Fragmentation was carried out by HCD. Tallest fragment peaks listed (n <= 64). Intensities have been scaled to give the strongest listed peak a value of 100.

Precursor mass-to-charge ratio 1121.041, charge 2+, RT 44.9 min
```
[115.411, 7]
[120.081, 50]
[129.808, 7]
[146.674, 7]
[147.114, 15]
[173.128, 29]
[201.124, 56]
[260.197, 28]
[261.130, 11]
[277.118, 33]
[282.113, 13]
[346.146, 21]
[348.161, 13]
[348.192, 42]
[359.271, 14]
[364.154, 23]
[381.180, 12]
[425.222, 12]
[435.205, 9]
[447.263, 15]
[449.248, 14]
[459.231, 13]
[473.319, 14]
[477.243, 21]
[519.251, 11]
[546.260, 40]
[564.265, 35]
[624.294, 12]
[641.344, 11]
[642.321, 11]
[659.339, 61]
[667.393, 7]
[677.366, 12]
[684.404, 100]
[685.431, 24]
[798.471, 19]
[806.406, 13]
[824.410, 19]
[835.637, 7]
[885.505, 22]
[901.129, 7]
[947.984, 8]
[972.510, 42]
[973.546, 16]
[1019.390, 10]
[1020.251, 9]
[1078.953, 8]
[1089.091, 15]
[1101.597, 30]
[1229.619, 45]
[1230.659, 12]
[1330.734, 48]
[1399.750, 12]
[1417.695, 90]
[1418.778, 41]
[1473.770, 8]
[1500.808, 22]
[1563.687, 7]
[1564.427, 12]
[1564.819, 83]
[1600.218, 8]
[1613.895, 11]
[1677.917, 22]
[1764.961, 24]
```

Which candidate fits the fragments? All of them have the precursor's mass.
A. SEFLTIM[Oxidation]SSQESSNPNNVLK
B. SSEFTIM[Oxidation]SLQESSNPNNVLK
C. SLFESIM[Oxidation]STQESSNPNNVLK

C: SLFESIM[Oxidation]STQESSNPNNVLK. Ion matches (b and y): 8 for A, 6 for B and 11 for C.

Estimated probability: 99%
Assignments: 120.081 -> Imm-F, 147.114 -> y1, 173.128 -> a2, 201.124 -> b2, 260.197 -> y2, 277.118 -> internal FE, 348.161 -> internal SIM[Oxidation], 348.192 -> b3, 359.271 -> y3, 364.154 -> internal FES, 459.231 -> b4-H2O, 477.243 -> b4, 546.260 -> b5-H2O, 564.265 -> b5, 659.339 -> b6-H2O, 684.404 -> y6, 972.510 -> y9, 1229.619 -> y11, 1417.695 -> y13